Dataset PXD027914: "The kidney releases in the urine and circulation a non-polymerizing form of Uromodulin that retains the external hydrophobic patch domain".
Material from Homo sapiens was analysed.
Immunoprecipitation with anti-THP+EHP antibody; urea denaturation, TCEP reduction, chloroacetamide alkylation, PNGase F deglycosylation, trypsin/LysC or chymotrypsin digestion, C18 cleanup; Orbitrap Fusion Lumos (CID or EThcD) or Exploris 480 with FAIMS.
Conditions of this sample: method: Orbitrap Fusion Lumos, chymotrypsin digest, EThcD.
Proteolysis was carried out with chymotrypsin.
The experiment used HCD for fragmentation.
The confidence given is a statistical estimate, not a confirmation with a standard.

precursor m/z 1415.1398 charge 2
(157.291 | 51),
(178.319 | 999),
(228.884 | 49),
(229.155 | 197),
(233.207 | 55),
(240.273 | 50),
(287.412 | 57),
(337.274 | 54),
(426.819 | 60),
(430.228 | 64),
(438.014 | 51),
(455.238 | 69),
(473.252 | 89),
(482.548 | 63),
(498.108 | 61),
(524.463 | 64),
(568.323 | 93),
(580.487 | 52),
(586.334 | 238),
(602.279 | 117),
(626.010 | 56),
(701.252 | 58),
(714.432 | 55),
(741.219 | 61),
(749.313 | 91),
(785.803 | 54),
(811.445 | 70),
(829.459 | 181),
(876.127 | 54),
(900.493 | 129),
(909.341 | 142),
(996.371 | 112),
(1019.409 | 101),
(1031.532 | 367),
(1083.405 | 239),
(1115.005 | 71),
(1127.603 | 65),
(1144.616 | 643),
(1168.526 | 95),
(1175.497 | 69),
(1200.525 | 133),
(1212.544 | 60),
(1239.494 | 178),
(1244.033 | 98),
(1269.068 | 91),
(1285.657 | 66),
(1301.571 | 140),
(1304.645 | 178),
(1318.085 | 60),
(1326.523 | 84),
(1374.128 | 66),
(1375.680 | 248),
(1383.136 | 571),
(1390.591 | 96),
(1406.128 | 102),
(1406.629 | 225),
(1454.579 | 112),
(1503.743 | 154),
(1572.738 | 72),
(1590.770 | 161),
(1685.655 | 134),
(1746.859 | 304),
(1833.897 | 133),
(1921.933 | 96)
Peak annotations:
y2 229.155
y5 430.228
y7 602.279
y8 749.313
y9 909.341
y10 996.371
y11 1083.405
y13 1239.494
y14 1326.523
y16 1454.579
y18 1685.655
b4 473.252
b5 586.334
b6 714.432
b7 829.459
b8 900.493
b9 1031.532
b10 1144.616
b11 1304.645
b12 1375.680
b14 1503.743
b15 1590.770
b17 1746.859
b18 1833.897
b23++ 1200.525
b24++ 1244.033
y11-CH4SO 1019.409
y13-CH4SO 1175.497
y16-CH4SO 1390.591
b4-H2O 455.238
b5-H2O 568.323
b7-H2O 811.445
parent-CH4SO++ 1383.136
parent-H2O++ 1406.128
parent-NH3++ 1406.629
Plausible peptides:
1) WGTKIKDAMIC[Carbamidomethyl]AGASGVSSC[Carbamidomethyl]M[Oxidation]GDSGGPL 98%
PTMs: carbamidomethylation on C11, carbamidomethylation on C20 and oxidation on M21
Precursor mass error: +1.7 ppm
Matched intensity: 68%
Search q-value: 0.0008
Protein match: Chymotrypsinogen A (P00766)
Taxon: Bos taurus
Order not shown by the fragments: W1-K4, G13-A14, G16-V17, G22-D23, P27-L28